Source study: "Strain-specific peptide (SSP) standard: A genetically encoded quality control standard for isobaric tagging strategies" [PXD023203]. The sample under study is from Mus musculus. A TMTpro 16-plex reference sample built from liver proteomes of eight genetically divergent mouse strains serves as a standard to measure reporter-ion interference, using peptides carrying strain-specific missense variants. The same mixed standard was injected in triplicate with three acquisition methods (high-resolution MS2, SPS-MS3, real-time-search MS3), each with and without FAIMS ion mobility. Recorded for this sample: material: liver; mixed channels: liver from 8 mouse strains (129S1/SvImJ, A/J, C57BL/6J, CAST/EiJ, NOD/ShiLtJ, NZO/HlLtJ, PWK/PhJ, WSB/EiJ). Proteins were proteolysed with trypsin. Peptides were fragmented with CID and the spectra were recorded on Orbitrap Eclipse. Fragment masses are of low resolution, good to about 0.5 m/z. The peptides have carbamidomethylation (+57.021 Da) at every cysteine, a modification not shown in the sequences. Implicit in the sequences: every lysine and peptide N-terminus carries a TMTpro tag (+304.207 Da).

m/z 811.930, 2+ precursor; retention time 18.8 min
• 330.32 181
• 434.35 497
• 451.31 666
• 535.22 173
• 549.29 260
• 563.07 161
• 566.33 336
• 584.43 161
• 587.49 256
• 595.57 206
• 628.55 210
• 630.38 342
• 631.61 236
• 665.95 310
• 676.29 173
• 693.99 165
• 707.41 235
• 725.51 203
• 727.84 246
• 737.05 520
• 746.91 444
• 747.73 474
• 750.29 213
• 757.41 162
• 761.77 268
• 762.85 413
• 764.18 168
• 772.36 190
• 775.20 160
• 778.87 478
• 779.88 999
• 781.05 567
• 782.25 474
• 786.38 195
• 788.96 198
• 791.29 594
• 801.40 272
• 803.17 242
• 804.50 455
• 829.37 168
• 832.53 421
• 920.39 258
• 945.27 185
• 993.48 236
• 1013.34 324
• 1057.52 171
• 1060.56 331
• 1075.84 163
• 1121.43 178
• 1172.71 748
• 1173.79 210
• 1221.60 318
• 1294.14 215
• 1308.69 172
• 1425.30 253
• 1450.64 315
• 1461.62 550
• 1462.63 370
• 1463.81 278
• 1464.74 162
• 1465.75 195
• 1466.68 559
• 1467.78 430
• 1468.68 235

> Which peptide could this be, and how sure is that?
EELDEHDK, probability 99%

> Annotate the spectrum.
1172.71 → b7
451.31 → y1
791.29 → b4
434.35 → b1
832.53 → y4
566.33 → y2
1060.56 → y6
549.29 → y2-NH3
920.39 → b5
803.17 → precursor-H2O++
1173.79 → b7 iso1
595.57 → y7++
535.22 → a2
676.29 → b3
1057.52 → b6
563.07 → b2